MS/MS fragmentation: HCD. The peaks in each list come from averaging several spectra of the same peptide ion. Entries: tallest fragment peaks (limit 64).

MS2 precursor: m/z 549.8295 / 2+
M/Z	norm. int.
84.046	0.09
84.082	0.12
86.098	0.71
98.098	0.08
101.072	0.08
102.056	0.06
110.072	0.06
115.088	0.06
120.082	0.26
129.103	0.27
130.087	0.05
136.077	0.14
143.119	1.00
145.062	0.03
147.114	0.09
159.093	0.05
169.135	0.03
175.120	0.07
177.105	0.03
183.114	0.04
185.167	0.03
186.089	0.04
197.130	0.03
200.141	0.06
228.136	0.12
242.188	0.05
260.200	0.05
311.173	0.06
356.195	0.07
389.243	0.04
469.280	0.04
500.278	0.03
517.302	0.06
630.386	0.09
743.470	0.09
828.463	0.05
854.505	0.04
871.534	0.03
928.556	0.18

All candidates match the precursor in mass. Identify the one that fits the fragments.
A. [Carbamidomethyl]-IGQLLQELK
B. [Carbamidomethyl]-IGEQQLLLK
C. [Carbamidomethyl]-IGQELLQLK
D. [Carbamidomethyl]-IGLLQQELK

Best fit: A

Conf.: 0.99
Peak labels:
imm E-H2O	84.046
imm K-NH3	84.082
imm L/I	86.098
imm Q	101.072
imm E	102.056
y1-H2O+	129.103
y1-NH3+	130.087
a1+	143.119
y1+	147.114
GQ internal	186.089
a2+	200.141
b2+	228.136
y2-H2O+	242.188
y2+	260.200
b3+	356.195
y3+	389.243
b4+	469.280
y4-NH3+	500.278
y4+	517.302
y5+	630.386
y6+	743.470
y7-NH3+	854.505
y7+	871.534
y8+	928.556